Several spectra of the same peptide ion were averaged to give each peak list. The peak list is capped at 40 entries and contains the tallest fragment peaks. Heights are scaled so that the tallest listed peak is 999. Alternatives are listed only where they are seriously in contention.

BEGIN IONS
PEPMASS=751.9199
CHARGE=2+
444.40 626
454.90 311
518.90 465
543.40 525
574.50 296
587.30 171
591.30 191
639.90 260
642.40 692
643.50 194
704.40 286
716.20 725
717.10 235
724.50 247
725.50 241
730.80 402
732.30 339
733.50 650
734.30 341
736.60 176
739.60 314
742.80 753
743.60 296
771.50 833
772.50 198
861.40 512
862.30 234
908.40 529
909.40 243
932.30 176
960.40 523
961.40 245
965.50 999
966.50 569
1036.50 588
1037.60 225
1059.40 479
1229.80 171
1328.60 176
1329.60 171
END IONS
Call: Q[-17.0265]LLEAGHEVVGLVR
Match confidence: secure, 99%
Mods: cyclisation to pyroglutamate on Q1 | Monoisotopic mass: 1501.8253 Da | Protein: Uncharacterized protein C2A9.02 (SPBC2A9.02, Q9Y7K4) | Taxon: Schizosaccharomyces pombe | Order not shown by the fragments: Q1-L2, L3-E4, G11-V13
Fragment assignments:
  444.40 y4
  454.90 y8 2+
  518.90 y10 2+
  543.40 y5
  574.50 y11-H2O 2+
  639.90 y12 2+
  642.40 y6
  643.50 y6 M+1
  732.30 b7
  742.80 precursor-H2O 2+
  771.50 y7
  772.50 y7 M+1
  861.40 b8
  862.30 b8 M+1
  908.40 y8
  909.40 y8 M+1
  960.40 b9
  961.40 b9 M+1
  965.50 y9
  966.50 y9 M+1
  1036.50 y10
  1037.60 y10 M+1
  1059.40 b10
  1328.60 b13
  1329.60 b13 M+1

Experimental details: This one is from Schizosaccharomyces pombe. The method of fragmentation was CID. The fragment scans are low resolution (about ±0.5 m/z).